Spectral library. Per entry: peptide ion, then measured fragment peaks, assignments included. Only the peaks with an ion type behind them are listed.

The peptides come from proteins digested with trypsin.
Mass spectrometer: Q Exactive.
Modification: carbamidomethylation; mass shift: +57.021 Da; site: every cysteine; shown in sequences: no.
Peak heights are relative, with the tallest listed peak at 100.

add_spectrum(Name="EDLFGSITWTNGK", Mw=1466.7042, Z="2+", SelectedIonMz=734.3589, mz=[245.0761,318.1779,358.1597,419.2249,605.3047,706.3422,819.4286,906.4650,946.4719,963.4860,1110.5531], intensity=[5,3,4,4,10,21,9,16,6,100,45], ion=["b2","y3","b3","y4","y5","y6","y7","y8","y9-NH3","y9","y10"])
Match probability: 99%

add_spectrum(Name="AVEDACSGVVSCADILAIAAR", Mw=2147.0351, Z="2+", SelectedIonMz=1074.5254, mz=[317.1923,430.2733,501.3113,614.3955,727.4821,790.3046,842.4982,1160.6049,1259.6711,1358.7356,1415.7566,1502.8040,1662.8256], intensity=[2,2,2,1,5,2,3,89,100,11,49,51,14], ion=["y3","y4","y5","y6","y7","b8","y8","y11","y12","y13","y14","y15","y16"])
Match probability: 99%

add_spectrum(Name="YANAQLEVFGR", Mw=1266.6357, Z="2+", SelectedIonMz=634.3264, mz=[136.0758,158.0924,186.0874,207.1129,232.1403,235.1077,257.1247,314.1458,349.1506,362.1821,379.2086,392.1932,415.7302,420.1875,461.2505,478.2774,531.2201,548.2465,589.3071,607.3194,644.3049,703.3828,720.4030,831.4379,848.4609,919.4982,1016.5149,1033.5416,1087.5498,1104.5778], intensity=[10,2,3,10,3,8,2,3,11,2,10,2,2,7,1,20,4,1,4,48,2,1,100,26,77,67,17,85,9,25], ion=["Y immonium","y1-NH3","AN internal","a2","y2","b2","ANA internal","NAQ internal","b3","y3-NH3","y3","a4","y7-H2O(2+)","b4","y4-NH3","y4","b5-NH3","b5","y5-H2O","y5","b6-NH3","y6-NH3","y6","y7-NH3","y7","y8","y9-NH3","y9","y10-NH3","y10"])
Match probability: 99%